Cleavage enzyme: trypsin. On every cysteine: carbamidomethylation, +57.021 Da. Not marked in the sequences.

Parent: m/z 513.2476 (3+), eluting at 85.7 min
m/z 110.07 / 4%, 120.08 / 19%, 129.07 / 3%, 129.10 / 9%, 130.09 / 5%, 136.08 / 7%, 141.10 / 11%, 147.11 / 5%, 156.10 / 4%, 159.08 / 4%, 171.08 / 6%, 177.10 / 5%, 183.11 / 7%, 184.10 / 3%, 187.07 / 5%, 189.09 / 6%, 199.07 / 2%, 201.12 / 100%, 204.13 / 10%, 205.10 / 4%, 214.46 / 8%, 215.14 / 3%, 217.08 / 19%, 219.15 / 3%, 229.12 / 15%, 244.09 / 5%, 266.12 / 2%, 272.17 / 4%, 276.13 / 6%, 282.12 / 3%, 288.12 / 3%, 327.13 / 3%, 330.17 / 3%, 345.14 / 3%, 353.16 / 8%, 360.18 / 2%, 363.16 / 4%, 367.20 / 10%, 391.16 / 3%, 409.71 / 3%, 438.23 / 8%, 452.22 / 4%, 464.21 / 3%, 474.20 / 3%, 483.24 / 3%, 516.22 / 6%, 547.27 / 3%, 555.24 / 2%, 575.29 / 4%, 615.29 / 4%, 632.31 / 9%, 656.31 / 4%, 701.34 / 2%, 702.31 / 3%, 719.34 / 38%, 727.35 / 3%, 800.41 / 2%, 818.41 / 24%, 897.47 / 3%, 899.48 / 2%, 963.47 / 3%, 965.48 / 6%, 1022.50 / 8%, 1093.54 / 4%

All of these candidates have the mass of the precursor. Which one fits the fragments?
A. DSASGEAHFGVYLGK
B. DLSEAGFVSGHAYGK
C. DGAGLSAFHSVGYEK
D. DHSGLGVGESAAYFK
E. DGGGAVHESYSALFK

Answer: B, DLSEAGFVSGHAYGK.

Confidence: confident
Explained peaks:
147.11	y1 +K
204.13	y2 +G
367.20	y3 +Y
438.23	y4 +A
575.29	y5 +H
632.31	y6 +G
719.34	y7 +S
360.18	y7^2
818.41	y8 +V
409.71	y8^2
965.48	y9 +F
483.24	y9^2
1022.50	y10 +G
1093.54	y11 +A
547.27	y11^2
229.12	b2 +DL
129.10	y1-18
130.09	y1-17
615.29	y6-17
701.34	y7-18
800.41	y8-18
555.24	b6-18
702.31	b7-18
201.12	a2
129.07	internal-AG
177.10	internal-GF-28
189.09	internal-SE-28
199.07	internal-SE-18
205.10	internal-GF
217.08	internal-SE
266.12	internal-GHA
276.13	internal-AGF
282.12	internal-SGH
288.12	internal-SEA
330.17	internal-LSE
345.14	internal-SEAG
353.16	internal-SGHA
110.07	immonium H
120.08	immonium F
136.08	immonium Y